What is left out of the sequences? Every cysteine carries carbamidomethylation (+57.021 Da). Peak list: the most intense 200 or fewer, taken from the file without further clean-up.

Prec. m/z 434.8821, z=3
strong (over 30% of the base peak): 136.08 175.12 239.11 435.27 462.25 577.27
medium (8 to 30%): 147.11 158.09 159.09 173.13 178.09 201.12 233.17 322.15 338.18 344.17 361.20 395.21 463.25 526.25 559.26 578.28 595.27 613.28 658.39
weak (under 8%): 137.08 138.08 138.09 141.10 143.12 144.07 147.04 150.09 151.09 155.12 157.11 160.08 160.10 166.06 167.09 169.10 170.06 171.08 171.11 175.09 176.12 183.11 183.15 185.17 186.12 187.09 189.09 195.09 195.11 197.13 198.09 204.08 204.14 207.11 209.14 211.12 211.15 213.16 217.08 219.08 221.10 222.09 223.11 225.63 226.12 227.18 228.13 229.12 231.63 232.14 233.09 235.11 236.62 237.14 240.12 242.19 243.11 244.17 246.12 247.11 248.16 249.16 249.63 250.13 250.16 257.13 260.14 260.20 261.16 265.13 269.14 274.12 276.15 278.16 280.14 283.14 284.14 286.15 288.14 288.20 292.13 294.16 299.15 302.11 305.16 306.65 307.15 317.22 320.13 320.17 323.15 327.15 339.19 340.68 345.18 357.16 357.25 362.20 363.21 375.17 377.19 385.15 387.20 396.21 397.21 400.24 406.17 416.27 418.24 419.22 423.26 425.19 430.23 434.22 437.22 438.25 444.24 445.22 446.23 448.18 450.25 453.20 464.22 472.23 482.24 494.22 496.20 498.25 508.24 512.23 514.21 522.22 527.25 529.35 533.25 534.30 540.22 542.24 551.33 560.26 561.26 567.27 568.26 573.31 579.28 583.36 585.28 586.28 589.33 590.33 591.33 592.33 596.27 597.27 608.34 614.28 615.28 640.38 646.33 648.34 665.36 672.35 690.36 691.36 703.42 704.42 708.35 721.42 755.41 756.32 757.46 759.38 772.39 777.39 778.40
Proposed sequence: THVGMSIDTWR, 0.99
Calculated mass: 1301.6187 Da
Error: +4.5 ppm
Explained intensity: 54%
Cleavages seen: 9 of 10
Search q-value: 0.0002
Protein: 10-formyltetrahydrofolate dehydrogenase (A0A8R2M4A7)
Position in protein: 545-555
Precursor neutral mass: 1301.624 Da
Residues whose order the peaks leave open: T1-H2
Fragment ions: y4 = 577.27; y1 = 175.12; b2 = 239.11; y3 = 462.25; b3 = 338.18; b6-18 = 595.27; y4+i = 578.28; imm(W) = 159.09; b6 = 613.28; b4 = 395.21; y2 = 361.20; y4-18 = 559.26; SI-28 internal = 173.13; b5 = 526.25; y2-17 = 344.17; y1-17 = 158.09; y3+i = 463.25; SI internal = 201.12; y5 = 690.36; b6-18+i = 596.27; y6 = 777.39; a6 = 585.28; b6+i = 614.28; HV internal = 237.14; TW-28 internal = 260.14; b2+i = 240.12; DT-28 internal = 189.09; a5 = 498.25; TW internal = 288.14; y2+i = 362.20; b3+i = 339.19; a2 = 211.12; ID internal = 229.12; b4+i = 396.21; y4+2i = 579.28; y5-18 = 672.35; y3-17 = 445.22; y3-18 = 444.24; HV-28 internal = 209.14; y5+i = 691.36; y6-18 = 759.38; b5+i = 527.25; b2-18 = 221.10; b3-18 = 320.17; y2-17+i = 345.18; SI-18 internal = 183.11; DT internal = 217.08; VGMS internal = 375.17; y1+i = 176.12; y6+i = 778.40; a6+i = 586.28; y3^2 = 231.63; y2+2i = 363.21; imm(W)+i = 160.10; b4+2i = 397.21; b5-18 = 508.24; b7-18 = 708.35; HVG internal = 294.16; b4-18 = 377.19; MS internal = 219.08; b6-18+2i = 597.27; y3-17+i = 446.23; y4-18^2 = 280.14; y1-18 = 157.11

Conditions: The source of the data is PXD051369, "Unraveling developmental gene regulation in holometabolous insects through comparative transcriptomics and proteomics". The sample derives from Bombyx mori. The sample: material: whole animal; time: pupa, day 3 post-pupation; stage: pupa. Enzyme: trypsin. Fragmentation: HCD; instrument: Orbitrap Exploris 480.